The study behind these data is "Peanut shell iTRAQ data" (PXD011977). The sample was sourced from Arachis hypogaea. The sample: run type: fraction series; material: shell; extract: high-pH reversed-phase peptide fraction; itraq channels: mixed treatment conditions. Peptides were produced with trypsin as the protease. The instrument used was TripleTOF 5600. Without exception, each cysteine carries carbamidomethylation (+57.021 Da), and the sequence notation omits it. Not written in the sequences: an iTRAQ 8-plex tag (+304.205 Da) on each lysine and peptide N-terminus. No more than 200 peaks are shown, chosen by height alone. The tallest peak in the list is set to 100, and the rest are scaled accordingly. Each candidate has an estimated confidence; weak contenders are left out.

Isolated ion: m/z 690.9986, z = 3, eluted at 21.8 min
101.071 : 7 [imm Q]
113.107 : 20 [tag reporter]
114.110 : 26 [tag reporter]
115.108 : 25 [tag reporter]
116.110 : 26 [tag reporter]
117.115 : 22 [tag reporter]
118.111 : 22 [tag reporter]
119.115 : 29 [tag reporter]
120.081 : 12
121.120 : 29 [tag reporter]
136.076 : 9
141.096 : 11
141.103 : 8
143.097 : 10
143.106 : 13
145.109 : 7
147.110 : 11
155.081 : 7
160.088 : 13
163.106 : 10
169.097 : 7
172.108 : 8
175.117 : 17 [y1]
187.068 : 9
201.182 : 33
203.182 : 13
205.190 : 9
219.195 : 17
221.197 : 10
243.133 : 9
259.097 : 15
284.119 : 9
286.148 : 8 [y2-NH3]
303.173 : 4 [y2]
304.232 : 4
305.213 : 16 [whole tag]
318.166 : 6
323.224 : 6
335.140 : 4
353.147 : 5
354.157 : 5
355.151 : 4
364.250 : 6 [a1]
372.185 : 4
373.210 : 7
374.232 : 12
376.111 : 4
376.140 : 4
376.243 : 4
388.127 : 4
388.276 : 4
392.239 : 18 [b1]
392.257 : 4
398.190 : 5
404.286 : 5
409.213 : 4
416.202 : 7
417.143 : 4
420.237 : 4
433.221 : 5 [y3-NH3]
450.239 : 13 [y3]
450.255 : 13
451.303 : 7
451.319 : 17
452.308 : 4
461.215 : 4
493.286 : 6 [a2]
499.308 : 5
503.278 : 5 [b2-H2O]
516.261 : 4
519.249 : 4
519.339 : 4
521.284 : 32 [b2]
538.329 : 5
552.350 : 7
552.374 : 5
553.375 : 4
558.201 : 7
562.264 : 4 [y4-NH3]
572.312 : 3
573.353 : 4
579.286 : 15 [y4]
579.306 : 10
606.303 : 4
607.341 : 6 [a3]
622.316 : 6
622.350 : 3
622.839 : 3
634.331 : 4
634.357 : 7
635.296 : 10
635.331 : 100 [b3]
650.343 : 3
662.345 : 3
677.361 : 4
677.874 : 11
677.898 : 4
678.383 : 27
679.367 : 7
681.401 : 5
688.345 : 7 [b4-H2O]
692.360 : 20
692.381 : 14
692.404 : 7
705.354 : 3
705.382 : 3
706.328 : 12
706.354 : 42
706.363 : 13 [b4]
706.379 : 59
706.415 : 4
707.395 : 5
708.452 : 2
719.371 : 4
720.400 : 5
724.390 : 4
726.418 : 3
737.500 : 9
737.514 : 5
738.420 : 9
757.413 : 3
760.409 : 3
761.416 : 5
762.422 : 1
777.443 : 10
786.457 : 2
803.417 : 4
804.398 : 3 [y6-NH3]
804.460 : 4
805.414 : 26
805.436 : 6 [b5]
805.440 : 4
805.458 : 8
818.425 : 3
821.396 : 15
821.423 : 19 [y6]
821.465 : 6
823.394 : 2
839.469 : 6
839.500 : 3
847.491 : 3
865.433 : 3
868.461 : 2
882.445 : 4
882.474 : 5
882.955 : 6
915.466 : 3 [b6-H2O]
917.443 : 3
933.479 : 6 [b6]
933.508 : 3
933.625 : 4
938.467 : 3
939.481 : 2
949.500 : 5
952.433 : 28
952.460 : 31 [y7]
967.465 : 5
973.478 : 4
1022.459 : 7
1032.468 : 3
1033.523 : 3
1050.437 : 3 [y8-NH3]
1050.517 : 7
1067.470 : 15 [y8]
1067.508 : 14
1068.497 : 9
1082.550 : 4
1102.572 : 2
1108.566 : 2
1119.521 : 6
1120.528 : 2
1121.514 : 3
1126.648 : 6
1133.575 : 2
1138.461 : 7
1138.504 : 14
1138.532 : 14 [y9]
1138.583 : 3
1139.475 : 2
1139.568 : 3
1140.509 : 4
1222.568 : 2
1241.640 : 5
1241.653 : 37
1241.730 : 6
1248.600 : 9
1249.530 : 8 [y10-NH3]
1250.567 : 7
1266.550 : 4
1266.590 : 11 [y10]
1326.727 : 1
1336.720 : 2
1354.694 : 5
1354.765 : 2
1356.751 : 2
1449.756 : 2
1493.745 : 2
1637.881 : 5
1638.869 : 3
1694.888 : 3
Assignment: SENAVQAN[Deamidated]MELEFQR
Est. probability: 98%
Modifications: deamidation on N8; Chemical formula: C80[13C]7H139N24[15N]O31S; Monoisotopic mass: 2069.9995 Da; Precursor error: -12.3 ppm; Backbone bonds with an ion: 13 of 14; Precursor neutral mass: 2069.974 Da